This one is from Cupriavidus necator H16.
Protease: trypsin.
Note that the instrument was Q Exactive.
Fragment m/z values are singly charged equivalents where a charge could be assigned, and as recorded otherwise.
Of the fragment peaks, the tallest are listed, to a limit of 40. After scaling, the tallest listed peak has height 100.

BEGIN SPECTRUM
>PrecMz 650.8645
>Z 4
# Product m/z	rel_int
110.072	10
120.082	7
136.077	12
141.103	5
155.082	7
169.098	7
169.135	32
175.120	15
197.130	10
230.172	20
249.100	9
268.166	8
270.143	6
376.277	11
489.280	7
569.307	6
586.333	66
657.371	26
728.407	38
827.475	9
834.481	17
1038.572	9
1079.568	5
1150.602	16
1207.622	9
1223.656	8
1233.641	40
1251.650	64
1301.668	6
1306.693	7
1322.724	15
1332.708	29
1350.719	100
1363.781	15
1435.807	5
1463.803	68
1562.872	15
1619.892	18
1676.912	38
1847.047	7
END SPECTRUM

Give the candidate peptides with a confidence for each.
(+229.16)-HVRPDNMATVIVGGPVAAPATAAR
Conf.: 99%

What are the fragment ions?
* 175.120 = y1
* 489.280 = y5
* 586.333 = y6
* 657.371 = y7
* 728.407 = y8
* 827.475 = y9
* 1038.572 = y12
* 834.481 = b5
* 1079.568 = b7
* 1150.602 = b8
* 1251.650 = b9
* 1350.719 = b10
* 1463.803 = b11
* 1562.872 = b12
* 1619.892 = b13
* 1676.912 = b14
* 569.307 = y6-NH3
* 1233.641 = b9-H2O
* 1332.708 = b10-H2O
* 1223.656 = a9
* 1322.724 = a10
* 1435.807 = a11
* 141.103 = internal AP-CO
* 155.082 = internal GP
* 169.098 = internal AP
* 169.135 = internal PV-CO
* 197.130 = internal PV
* 268.166 = internal PVA
* 110.072 = imm. H
* 230.172 = tag ion

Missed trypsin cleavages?
None were missed.

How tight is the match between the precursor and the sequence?
Calculation gives m/z 650.8628, hence an error of +2.7 ppm.

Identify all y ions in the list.
y1, y5, y6, y7, y8, y9 and y12.

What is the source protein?
Insulinase family protein (H16_A0365, Q0KEQ5), residues 436 to 459.